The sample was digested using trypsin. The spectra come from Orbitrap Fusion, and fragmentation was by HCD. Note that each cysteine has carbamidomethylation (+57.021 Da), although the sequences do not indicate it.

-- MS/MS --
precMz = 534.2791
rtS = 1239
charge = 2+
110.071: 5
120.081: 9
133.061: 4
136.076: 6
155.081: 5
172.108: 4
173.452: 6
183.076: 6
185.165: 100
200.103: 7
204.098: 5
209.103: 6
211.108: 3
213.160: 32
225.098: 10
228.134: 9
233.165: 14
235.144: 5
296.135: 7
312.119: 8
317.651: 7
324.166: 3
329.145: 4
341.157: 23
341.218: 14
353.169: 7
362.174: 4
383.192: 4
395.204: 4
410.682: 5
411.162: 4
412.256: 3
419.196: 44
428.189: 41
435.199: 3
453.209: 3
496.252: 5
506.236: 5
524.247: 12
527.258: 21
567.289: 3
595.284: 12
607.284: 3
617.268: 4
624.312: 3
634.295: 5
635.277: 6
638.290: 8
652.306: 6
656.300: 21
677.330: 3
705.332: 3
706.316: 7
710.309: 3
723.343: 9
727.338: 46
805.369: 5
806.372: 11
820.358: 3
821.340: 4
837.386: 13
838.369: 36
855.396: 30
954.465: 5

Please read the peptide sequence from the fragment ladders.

The precursor is at m/z 534.2791, its charge is 2+, and its neutral mass is 1066.544 Da.

The y-ion series, read from the C-terminus, with a start of 19.018 (water plus a proton):
y1 133.061: +114.043 = N
y2 204.098: +71.037 = A
y3 341.157: +137.059 = H
y4 428.189: +87.032 = S
y5 527.258: +99.069 = V
y6 656.300: +129.042 = E
y7 727.338: +71.038 = A
y8 855.396: +128.058 = Q
y9 954.465: +99.069 = V
Intact peptide (MH+) less the final y ion: 113.09 = L/I

Starting from a proton (1.007), the b series reads from the N-terminus:
b2 213.160: +212.153 = maybe L/I + V; order not shown
b3 341.218: +128.058 = Q
b4 412.256: +71.038 = A

This spectrum was matched to LVQAEVSHAN, which has a computed mass of 1066.541 Da. These steps cannot tell L from I.

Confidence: very high
Annotation: immonium H at 110.07 | y1 at 133.06 | QA-28 internal at 172.11 | a2 at 185.17 | QA internal at 200.10 | y2 at 204.10 | HA internal at 209.10 | b2 at 213.16 | SH internal at 225.10 | VQ internal at 228.13 | SHA internal at 296.14 | VSH internal at 324.17 | QAE internal at 329.15 | y3 at 341.16 | b3 at 341.22 | VSHA internal at 395.20 | y4-17 at 411.16 | b4 at 412.26 | y8-18^2+ at 419.20 | y4 at 428.19 | EVSH internal at 453.21 | y5 at 527.26 | y6-18 at 638.29 | y6 at 656.30 | y7-17 at 710.31 | y7 at 727.34 | y8-18 at 837.39 | y8-17 at 838.37 | y8 at 855.40 | y9 at 954.47